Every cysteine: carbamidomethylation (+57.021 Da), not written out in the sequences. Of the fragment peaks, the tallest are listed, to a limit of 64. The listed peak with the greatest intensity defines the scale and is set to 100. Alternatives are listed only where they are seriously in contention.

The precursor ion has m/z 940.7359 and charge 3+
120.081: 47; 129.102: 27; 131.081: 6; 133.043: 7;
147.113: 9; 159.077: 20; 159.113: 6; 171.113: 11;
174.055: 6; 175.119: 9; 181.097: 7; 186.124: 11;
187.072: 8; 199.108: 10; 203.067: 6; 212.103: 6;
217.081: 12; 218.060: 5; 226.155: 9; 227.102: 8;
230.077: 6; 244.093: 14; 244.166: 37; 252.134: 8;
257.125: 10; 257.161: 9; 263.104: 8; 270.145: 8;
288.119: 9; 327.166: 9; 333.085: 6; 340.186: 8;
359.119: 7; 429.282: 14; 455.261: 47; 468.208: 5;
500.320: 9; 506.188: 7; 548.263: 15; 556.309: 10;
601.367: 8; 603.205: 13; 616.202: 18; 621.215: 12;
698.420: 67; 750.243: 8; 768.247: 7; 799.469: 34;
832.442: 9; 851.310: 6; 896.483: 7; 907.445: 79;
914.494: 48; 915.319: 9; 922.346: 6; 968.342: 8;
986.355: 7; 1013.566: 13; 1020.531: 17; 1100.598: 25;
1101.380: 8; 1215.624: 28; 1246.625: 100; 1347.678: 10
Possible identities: {"TGEW[Dioxidation]DM[Oxidation]FADQDNFDSVDTPTAGKPK": "90%"}
PTMs: dioxidation on W4 and oxidation on M6
Molecular formula: C120H174N30O47S
Mass error: -0.3 ppm
Bonds covered: 19 of 24
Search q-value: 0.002
Neutral mass: 2819.186 Da
Stretches of unproven order: T1-G2, Q10-F13, G22-K23
Identified fragments: 120.08 (Imm-F) | 129.10 (y1-H2O) | 131.08 (a2) | 147.11 (y1) | 159.08 (b2) | 171.11 (TP-CO internal) | 181.10 (TP-H2O internal) | 186.12 (GK internal) | 187.07 (GE internal) | 199.11 (TP internal) | 203.07 (DS internal) | 217.08 (DT internal) | 226.16 (y2-H2O) | 230.08 (DN internal) | 244.09 (DQ internal) | 244.17 (y2) | 252.13 (PTA-H2O internal) | 257.16 (AGK internal) | 263.10 (FD internal) | 270.15 (PTA internal) | 288.12 (b3) | 327.17 (PTAG internal) | 359.12 (DQD internal) | 429.28 (y4) | 455.26 (PTAGK internal) | 500.32 (y5) | 506.19 (b4) | 601.37 (y6) | 603.21 (b5-H2O) | 621.22 (b5) | 698.42 (y7) | 750.24 (b6-H2O) | 768.25 (b6) | 799.47 (y8) | 896.48 (y9-H2O) | 914.49 (y9) | 915.32 (b7) | 968.34 (b8-H2O) | 986.36 (b8) | 1013.57 (y10) | 1100.60 (y11) | 1101.38 (b9) | 1215.62 (y12)

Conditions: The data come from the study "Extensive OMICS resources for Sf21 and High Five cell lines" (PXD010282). Organisms in this study: Spodoptera frugiperda and Trichoplusia ni. Proteolytic enzyme: trypsin. These are deconvoluted peaks, so an ion of higher charge, the precursor included, can appear at its 1+ m/z.